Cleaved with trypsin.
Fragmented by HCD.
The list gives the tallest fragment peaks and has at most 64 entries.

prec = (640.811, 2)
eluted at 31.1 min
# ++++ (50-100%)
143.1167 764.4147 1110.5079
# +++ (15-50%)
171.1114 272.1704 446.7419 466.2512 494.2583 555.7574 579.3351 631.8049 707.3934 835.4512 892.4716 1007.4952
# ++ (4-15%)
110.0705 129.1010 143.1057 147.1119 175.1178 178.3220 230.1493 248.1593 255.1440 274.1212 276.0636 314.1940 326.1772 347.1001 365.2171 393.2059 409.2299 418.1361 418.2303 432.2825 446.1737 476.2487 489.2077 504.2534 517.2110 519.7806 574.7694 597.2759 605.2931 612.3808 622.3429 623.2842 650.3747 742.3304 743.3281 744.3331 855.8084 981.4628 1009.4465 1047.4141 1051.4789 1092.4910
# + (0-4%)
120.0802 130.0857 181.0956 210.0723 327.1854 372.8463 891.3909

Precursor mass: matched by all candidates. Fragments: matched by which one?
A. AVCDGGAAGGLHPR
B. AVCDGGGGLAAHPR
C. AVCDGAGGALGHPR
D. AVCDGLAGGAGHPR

C fits best. Matches among the b and y ions: 18 for A, 16 for B, 22 for C and 18 for D.

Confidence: firm, 99%
Peak annotations: [(175.1178, "y1"), (272.1704, "y2"), (409.2299, "y3"), (466.2512, "y4"), (579.3351, "y5"), (650.3747, "y6"), (707.3934, "y7"), (764.4147, "y8"), (835.4512, "y9"), (418.2303, "y9 2+"), (892.4716, "y10"), (446.7419, "y10 2+"), (1007.4952, "y11"), (504.2534, "y11 2+"), (1110.5079, "y12"), (555.7574, "y12 2+"), (605.2931, "y13 2+"), (171.1114, "b2"), (274.1212, "b3"), (446.1737, "b5"), (517.2110, "b6"), (1009.4465, "b12"), (255.1440, "y2-NH3"), (1092.4910, "y12-H2O"), (143.1167, "a2"), (489.2077, "a6"), (631.8049, "precursor-H2O 2+"), (276.0636, "internal CDG"), (347.1001, "internal CDGA"), (110.0705, "Imm-H")]